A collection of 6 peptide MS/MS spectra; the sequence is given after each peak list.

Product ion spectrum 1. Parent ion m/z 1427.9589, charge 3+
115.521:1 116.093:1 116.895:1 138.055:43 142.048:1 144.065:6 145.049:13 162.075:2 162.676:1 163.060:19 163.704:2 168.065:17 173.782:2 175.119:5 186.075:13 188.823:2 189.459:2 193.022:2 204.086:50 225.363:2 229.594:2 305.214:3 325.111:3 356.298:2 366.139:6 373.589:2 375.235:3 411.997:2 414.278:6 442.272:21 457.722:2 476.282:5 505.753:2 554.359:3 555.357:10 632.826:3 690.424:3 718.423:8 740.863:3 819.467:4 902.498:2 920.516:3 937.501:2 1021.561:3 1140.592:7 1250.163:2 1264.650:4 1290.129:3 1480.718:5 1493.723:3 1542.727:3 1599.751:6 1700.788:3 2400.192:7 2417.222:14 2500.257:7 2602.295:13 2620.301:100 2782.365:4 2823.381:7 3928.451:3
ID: [TMTpro]-HLYTTTGGETDFTN[Glycan:HexNAc2Hex9]VTSLR - 90%
Precursor error: +0.3 ppm | Matched intensity: 73% | From protein: Sortilin (Sort1, Q6PHU5) | Taxon: Mus musculus
Labelled peaks: [(138.055, "ox HexNAc fragment"), (144.065, "ox HexNAc fragment"), (168.065, "ox HexNAc-2H2O"), (175.119, "y1"), (186.075, "ox HexNAc-H2O"), (204.086, "ox HexNAc"), (305.214, "cleaved tag"), (366.139, "ox HexHexNAc"), (375.235, "y3"), (414.278, "a1"), (442.272, "b1"), (476.282, "y4"), (555.357, "b2"), (632.826, "b9²⁺"), (690.424, "a3"), (718.423, "b3"), (740.863, "b11²⁺"), (819.467, "b4"), (902.498, "b5-H2O"), (920.516, "b5"), (937.501, "y8"), (1021.561, "b6"), (1264.650, "b9"), (1480.718, "b11"), (2417.222, "Y0"), (2620.301, "Y1"), (2823.381, "Y2")]

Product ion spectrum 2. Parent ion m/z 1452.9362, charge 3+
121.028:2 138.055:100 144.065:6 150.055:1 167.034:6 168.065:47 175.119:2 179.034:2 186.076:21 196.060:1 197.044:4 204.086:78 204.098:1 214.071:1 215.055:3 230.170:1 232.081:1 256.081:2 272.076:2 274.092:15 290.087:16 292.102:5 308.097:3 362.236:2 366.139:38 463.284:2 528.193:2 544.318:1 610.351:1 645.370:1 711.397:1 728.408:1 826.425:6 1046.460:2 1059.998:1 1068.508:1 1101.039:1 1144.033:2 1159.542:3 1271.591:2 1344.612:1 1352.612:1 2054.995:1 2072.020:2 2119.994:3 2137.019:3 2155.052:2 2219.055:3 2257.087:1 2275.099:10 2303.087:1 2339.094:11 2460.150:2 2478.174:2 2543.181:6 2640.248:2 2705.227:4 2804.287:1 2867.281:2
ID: [+304.2071]-GTFTDC[+45.9877]ALAN[+2220.7674]M[+15.9949]TQQIR - 90%
From protein: Collagen alpha-2(VI) chain (Col6a2, Q02788) | Taxon: Mus musculus
Labelled peaks: [(138.055, "ox HexNAc fragment"), (144.065, "ox HexNAc fragment"), (168.065, "ox HexNAc-2H2O"), (175.119, "y1"), (186.076, "ox HexNAc-H2O"), (204.086, "ox HexNAc"), (274.092, "ox NeuAc-H2O"), (290.087, "ox NeuGc-H2O"), (292.102, "ox NeuAc"), (308.097, "ox NeuGc"), (362.236, "b1"), (366.139, "ox HexHexNAc"), (463.284, "b2"), (528.193, "ox Hex2HexNAc"), (544.318, "y4"), (610.351, "b3"), (645.370, "y5"), (711.397, "b4"), (728.408, "y6-CH4SO"), (826.425, "b5"), (1046.460, "b7"), (1068.508, "Y0²⁺"), (1159.542, "b8"), (1271.591, "Y2²⁺"), (1344.612, "b10"), (1352.612, "Y3²⁺"), (2339.094, "Y1")]

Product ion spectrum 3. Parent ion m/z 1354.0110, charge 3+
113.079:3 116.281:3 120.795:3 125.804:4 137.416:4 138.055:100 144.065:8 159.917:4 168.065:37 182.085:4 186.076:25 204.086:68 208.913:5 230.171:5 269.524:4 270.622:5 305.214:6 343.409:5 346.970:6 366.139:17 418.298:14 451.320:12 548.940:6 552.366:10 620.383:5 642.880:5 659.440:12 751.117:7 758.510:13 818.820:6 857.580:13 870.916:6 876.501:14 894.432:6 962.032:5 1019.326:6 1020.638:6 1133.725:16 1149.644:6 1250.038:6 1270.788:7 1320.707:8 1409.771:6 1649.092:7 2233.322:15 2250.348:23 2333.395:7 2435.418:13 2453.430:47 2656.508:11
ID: [TMTpro]-LLQVVYLHSNNITK[TMTpro], glycosylated (about 1810 Da of glycan, composition uncertain) - 90%
Labelled peaks: [(138.055, "ox HexNAc fragment"), (144.065, "ox HexNAc fragment"), (168.065, "ox HexNAc-2H2O"), (186.076, "ox HexNAc-H2O"), (204.086, "ox HexNAc"), (305.214, "cleaved tag"), (366.139, "ox HexHexNAc"), (418.298, "b1"), (451.320, "y1"), (552.366, "y2"), (659.440, "b3"), (758.510, "b4"), (857.580, "b5"), (876.501, "y5-NH3"), (1020.638, "b6"), (1133.725, "b7"), (1270.788, "b8"), (1409.771, "Y3²⁺"), (2250.348, "Y0"), (2453.430, "Y1"), (2656.508, "Y2")]

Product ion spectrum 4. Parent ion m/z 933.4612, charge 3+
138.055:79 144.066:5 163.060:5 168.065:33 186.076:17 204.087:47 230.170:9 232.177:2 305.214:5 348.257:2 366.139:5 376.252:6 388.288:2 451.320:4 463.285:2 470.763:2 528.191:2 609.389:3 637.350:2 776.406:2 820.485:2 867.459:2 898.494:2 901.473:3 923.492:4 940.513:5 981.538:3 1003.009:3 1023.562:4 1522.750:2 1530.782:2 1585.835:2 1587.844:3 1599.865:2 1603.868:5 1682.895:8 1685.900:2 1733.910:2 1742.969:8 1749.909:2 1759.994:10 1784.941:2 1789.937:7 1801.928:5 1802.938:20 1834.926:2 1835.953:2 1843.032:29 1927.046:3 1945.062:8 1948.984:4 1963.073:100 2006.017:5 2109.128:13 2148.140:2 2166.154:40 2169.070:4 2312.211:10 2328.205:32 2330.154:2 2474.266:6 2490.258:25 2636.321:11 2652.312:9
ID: [TMTpro]-ASSSFRPN[Glycan:HexNAc2Hex3Fuc1]GTK[TMTpro] - 90%
Precursor error: -0.3 ppm | Matched intensity: 71% | From protein: Napsin-A (Napsa, O09043) | Taxon: Mus musculus
Labelled peaks: [(138.055, "ox HexNAc fragment"), (144.066, "ox HexNAc fragment"), (168.065, "ox HexNAc-2H2O"), (186.076, "ox HexNAc-H2O"), (204.087, "ox HexNAc"), (305.214, "cleaved tag"), (348.257, "a1"), (366.139, "ox HexHexNAc"), (376.252, "b1"), (451.320, "y1"), (463.285, "b2"), (470.763, "b6²⁺"), (528.191, "ox Hex2HexNAc"), (609.389, "y3"), (637.350, "b4"), (820.485, "y5"), (923.492, "b6-NH3"), (940.513, "b6"), (1759.994, "Y0"), (1963.073, "Y1"), (2109.128, "Y1+Fuc"), (2166.154, "Y2"), (2312.211, "Y2+Fuc"), (2328.205, "Y3"), (2490.258, "Y4"), (2652.312, "Y5")]

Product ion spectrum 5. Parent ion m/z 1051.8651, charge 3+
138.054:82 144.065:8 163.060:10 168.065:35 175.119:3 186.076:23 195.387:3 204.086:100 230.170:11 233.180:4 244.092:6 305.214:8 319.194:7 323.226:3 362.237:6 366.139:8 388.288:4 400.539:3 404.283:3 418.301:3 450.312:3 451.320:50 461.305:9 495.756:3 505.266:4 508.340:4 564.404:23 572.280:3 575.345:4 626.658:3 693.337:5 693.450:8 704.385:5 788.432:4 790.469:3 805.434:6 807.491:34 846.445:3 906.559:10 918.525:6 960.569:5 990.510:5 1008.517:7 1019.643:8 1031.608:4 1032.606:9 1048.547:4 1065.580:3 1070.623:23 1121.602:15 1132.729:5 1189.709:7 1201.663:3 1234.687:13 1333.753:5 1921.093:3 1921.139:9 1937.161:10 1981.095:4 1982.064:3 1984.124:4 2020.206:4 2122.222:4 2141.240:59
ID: [TMTpro]-GVN[Glycan:HexNAc2Hex5]ETLLVNELK[TMTpro] - 90%
Precursor error: +0.5 ppm | Matched intensity: 66% | From protein: Periostin (Postn, Q62009) | Taxon: Mus musculus
Labelled peaks: [(138.054, "ox HexNAc fragment"), (144.065, "ox HexNAc fragment"), (168.065, "ox HexNAc-2H2O"), (186.076, "ox HexNAc-H2O"), (204.086, "ox HexNAc"), (244.092, "int(NE)"), (305.214, "cleaved tag"), (362.237, "b1"), (366.139, "ox HexHexNAc"), (451.320, "y1"), (461.305, "b2"), (564.404, "y2"), (575.345, "b3"), (693.450, "y3"), (704.385, "b4"), (790.469, "y4-NH3"), (805.434, "b5"), (807.491, "y4"), (906.559, "y5"), (918.525, "b6"), (1019.643, "y6"), (1031.608, "b7"), (1070.623, "Y1²⁺"), (1132.729, "y7"), (1937.161, "Y0")]

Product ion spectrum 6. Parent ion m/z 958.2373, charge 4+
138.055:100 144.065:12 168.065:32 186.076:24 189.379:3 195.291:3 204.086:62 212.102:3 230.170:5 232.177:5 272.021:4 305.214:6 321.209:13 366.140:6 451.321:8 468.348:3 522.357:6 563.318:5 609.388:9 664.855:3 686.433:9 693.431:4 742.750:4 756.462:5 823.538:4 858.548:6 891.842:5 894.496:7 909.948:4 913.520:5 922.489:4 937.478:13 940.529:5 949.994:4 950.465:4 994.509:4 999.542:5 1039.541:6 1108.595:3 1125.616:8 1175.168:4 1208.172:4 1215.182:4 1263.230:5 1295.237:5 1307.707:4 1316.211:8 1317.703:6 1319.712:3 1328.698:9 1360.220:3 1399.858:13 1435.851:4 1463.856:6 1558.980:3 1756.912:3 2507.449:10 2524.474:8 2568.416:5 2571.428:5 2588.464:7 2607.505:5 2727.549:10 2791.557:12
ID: [TMTpro]-IK[TMTpro]IM[Oxidation]ESHPNGTFSAK[TMTpro] plus an N-glycan near 1241 Da; its composition is open - 90%
Labelled peaks: [(138.055, "ox HexNAc fragment"), (144.065, "ox HexNAc fragment"), (168.065, "ox HexNAc-2H2O"), (186.076, "ox HexNAc-H2O"), (204.086, "ox HexNAc"), (212.102, "int(PN)"), (305.214, "cleaved tag"), (366.140, "ox HexHexNAc"), (451.321, "y1"), (522.357, "y2"), (563.318, "y8²⁺"), (609.388, "y3"), (693.431, "int(K[TMTpro]IM[Oxidation])"), (756.462, "y4"), (1108.595, "y8-NH3"), (1125.616, "y8"), (1399.858, "b7-CH4SO"), (1463.856, "b7"), (2588.464, "Y0"), (2791.557, "Y1")]

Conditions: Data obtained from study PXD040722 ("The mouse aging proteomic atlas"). The sample is from Mus musculus. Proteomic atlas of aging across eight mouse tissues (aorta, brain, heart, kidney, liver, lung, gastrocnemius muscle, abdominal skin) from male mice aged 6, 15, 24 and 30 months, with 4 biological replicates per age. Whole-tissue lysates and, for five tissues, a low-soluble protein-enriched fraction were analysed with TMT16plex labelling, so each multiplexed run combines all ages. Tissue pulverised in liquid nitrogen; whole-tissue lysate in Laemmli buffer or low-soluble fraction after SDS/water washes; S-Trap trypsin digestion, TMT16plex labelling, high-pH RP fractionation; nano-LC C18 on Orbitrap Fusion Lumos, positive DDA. Proteolytic enzyme: trypsin. Mass spectrometer used: Orbitrap Fusion Lumos.